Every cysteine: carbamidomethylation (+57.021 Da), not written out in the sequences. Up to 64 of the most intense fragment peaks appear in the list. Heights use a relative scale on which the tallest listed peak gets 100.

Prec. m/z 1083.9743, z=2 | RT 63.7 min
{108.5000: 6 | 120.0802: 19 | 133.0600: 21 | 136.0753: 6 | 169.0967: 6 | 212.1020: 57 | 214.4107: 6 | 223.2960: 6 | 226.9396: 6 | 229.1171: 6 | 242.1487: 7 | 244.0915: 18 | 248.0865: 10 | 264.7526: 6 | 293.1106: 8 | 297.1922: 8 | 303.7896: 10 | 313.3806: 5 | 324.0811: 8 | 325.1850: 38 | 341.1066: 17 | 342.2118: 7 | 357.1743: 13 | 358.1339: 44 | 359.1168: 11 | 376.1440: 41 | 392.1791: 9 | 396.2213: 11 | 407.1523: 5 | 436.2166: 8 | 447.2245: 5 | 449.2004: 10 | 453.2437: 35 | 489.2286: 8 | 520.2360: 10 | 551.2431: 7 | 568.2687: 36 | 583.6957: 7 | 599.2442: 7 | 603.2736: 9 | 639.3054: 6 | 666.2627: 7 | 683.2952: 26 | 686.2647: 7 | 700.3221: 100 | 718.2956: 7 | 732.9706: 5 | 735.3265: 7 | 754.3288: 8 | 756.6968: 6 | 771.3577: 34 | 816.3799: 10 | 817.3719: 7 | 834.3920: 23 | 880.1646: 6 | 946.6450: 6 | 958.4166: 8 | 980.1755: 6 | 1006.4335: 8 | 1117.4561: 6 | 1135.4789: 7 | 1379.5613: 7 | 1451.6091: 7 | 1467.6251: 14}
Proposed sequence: YGIDATNVGDEGGFAPNIQDN
How sure: high, 99%
Could also be: none
Monoisotopic mass: 2165.9502 Da
Error: -7.4 ppm
Explained intensity: 77%
Bond coverage: 13 of 20
Protein: Enolase (LOC116297526, A0A6P8I1G4)
Location: 246-266
Order not shown by the fragments: Y1-D4, T6-N7, G9-D10, G12-F14
Peak identities:
133.0600 y1 +N
248.0865 y2 +D
376.1440 y3 +Q
489.2286 y4 +I
603.2736 y5 +N
700.3221 y6 +P
771.3577 y7 +A
449.2004 b4
520.2360 b5 +A
735.3265 b7 +TN
834.3920 b8 +V
1006.4335 b10 +GD
1135.4789 b11 +E
1467.6251 b15
358.1339 y3-H2O
359.1168 y3-NH3
683.2952 y6-NH3
754.3288 y7-NH3
958.4166 y9-NH3
718.2956 b7-NH3
816.3799 b8-H2O
817.3719 b8-NH3
1379.5613 b14-NH3
169.0967 internal-AP
212.1020 internal-PN
229.1171 internal-ID
242.1487 internal-IQ
244.0915 internal-QD
325.1850 internal-PNI
357.1743 internal-IQD
396.2213 internal-APNI
453.2437 internal-PNIQ
568.2687 internal-PNIQD
120.0802 F immonium
136.0753 Y immonium

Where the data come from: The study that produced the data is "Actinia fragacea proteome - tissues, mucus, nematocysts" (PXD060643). Taxonomy: Actinia fragacea. Enzyme: trypsin. Mass spectrometer: Q Exactive HF. Fragmentation method: HCD.